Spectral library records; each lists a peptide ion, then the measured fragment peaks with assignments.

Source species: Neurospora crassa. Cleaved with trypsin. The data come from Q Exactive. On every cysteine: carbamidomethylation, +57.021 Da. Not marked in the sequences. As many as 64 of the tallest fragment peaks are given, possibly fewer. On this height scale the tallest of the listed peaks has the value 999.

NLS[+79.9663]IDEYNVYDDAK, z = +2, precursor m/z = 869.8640
1) 101.0720 | 49
2) 129.1030 | 353 y1-H2O
3) 130.0510 | 67
4) 130.0870 | 120 y1-NH3
5) 136.0760 | 255 immonium Y
6) 138.0920 | 61
7) 141.1030 | 82
8) 147.0770 | 82
9) 147.1130 | 174 y1
10) 155.1180 | 356
11) 167.0820 | 71
12) 175.1190 | 47
13) 183.1130 | 257
14) 186.1240 | 62 NV-CO internal
15) 200.1400 | 848 a2
16) 208.4120 | 96
17) 210.1250 | 43 b2-H2O
18) 211.1080 | 175 b2-NH3
19) 213.0880 | 45
20) 214.1200 | 50 NV internal
21) 218.1500 | 387 y2
22) 228.1350 | 260 b2
23) 238.1200 | 57
24) 241.0820 | 54
25) 245.0770 | 141 DE internal
26) 250.1200 | 51 YN-CO internal
27) 253.1650 | 167
28) 258.1090 | 89
29) 264.1350 | 76
30) 267.1470 | 60
31) 270.1930 | 80
32) 278.1150 | 77 YN internal
33) 280.1300 | 433
34) 297.1560 | 999 b3-H3PO4
35) 298.1420 | 104
36) 333.1780 | 224 y3
37) 365.2210 | 86
38) 377.1850 | 52 YNV internal
39) 394.1250 | 134 YDD internal
40) 408.1420 | 72 DEY internal
41) 410.2400 | 44 b4-H3PO4
42) 421.2110 | 51
43) 427.1840 | 105
44) 448.2050 | 237 y4
45) 482.2720 | 112
46) 522.1850 | 51 DEYN internal
47) 525.2760 | 54
48) 551.2940 | 127
49) 590.2440 | 50
50) 593.2580 | 55 y5-H2O
51) 611.2690 | 465 y5
52) 621.2560 | 82
53) 704.2920 | 55
54) 710.3340 | 141 y6
55) 803.3590 | 49
56) 820.9230 | 61
57) 824.3810 | 176 y7
58) 931.4230 | 50 b8-H3PO4
59) 987.4450 | 152 y8
60) 1098.4740 | 57 y9-H2O
61) 1116.4850 | 89 y9
62) 1148.7250 | 40
63) 1231.5100 | 145 y10
64) 1344.6530 | 119
ID confidence: secure

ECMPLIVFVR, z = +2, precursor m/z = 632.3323
1) 101.0710 | 87
2) 102.0560 | 176 a1
3) 104.0530 | 420 immonium M
4) 110.0720 | 384
5) 112.0870 | 160 immonium R-NH3
6) 115.0870 | 116
7) 120.0810 | 392 immonium F
8) 129.0660 | 463
9) 129.1030 | 517
10) 130.0870 | 132
11) 133.0870 | 87
12) 136.0630 | 112
13) 136.0760 | 219
14) 143.1180 | 98
15) 147.0770 | 285
16) 147.1130 | 153
17) 152.0570 | 149
18) 157.1090 | 61 y1-H2O
19) 158.0930 | 99 y1-NH3
20) 169.0980 | 81
21) 171.1130 | 65
22) 173.0930 | 67
23) 173.1290 | 181
24) 175.1190 | 655 y1
25) 181.0610 | 85
26) 181.0980 | 62
27) 183.1500 | 433 PL-CO internal
28) 187.1090 | 106
29) 199.0720 | 123
30) 201.1240 | 133
31) 204.1350 | 60
32) 211.1450 | 382 PL internal
33) 244.0750 | 233
34) 247.1440 | 71 VF internal
35) 255.1450 | 72
36) 257.1620 | 72 y2-NH3
37) 262.0870 | 95 a2
38) 272.0700 | 493 b2-H2O
39) 272.1730 | 165
40) 274.1870 | 65 y2
41) 284.1620 | 66
42) 290.0810 | 495 b2
43) 312.1000 | 80
44) 324.2290 | 215 PLI internal
45) 331.1730 | 188
46) 342.1880 | 71 MPL internal
47) 354.2260 | 62
48) 403.1110 | 103 b3-H2O
49) 404.2330 | 79 y3-NH3
50) 417.7280 | 110
51) 421.2580 | 144 y3
52) 422.2740 | 61 y7++
53) 423.2970 | 80 PLIV internal
54) 430.2410 | 109
55) 474.2690 | 138
56) 520.3250 | 258 y4
57) 574.3150 | 75
58) 582.8110 | 449
59) 591.8120 | 64
60) 691.3520 | 76
61) 746.4960 | 145 y6
62) 834.4520 | 255
63) 843.5470 | 999 y7
64) 974.5910 | 195 y8
ID confidence: secure

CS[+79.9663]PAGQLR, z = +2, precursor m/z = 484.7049
1) 110.0720 | 120
2) 111.0560 | 126
3) 112.0870 | 201 immonium R-NH3
4) 115.0870 | 167
5) 116.0170 | 77
6) 116.0710 | 66
7) 129.1020 | 192
8) 133.0430 | 360 a1
9) 136.0620 | 195
10) 136.0760 | 346
11) 139.0500 | 480
12) 141.1020 | 116
13) 147.1120 | 125
14) 152.0570 | 131
15) 157.1090 | 67 y1-H2O
16) 158.0930 | 199 y1-NH3
17) 167.0820 | 354
18) 169.0970 | 125
19) 175.1190 | 865 y1
20) 184.0730 | 60
21) 185.0390 | 59
22) 193.0980 | 93
23) 195.0760 | 105
24) 208.1080 | 422
25) 226.1180 | 56 PAG internal
26) 230.0590 | 116 b2-H3PO4
27) 236.1030 | 215
28) 240.1350 | 78
29) 255.1460 | 105
30) 262.1210 | 67
31) 271.1770 | 77 y2-NH3
32) 272.1730 | 90
33) 282.0920 | 174
34) 286.6520 | 90
35) 288.2030 | 108 y2
36) 289.1650 | 67
37) 300.6490 | 100
38) 302.6820 | 38
39) 309.1570 | 56
40) 315.2040 | 143
41) 321.1910 | 167 y6++
42) 328.0370 | 110 b2
43) 354.1790 | 70 PAGQ internal
44) 369.2250 | 430
45) 390.2110 | 166
46) 406.2170 | 62
47) 416.2660 | 38 y3
48) 418.7080 | 61
49) 426.7130 | 63
50) 427.2220 | 62
51) 427.7180 | 183
52) 436.2310 | 999
53) 438.2480 | 100
54) 445.2360 | 990
55) 456.2570 | 144 y4-NH3
56) 473.2840 | 613 y4
57) 503.2370 | 333
58) 512.7700 | 73
59) 521.2510 | 62
60) 544.3210 | 851 y5
61) 577.3220 | 73
62) 595.3230 | 123
63) 641.3740 | 502 y6
64) 738.3880 | 277
ID confidence: secure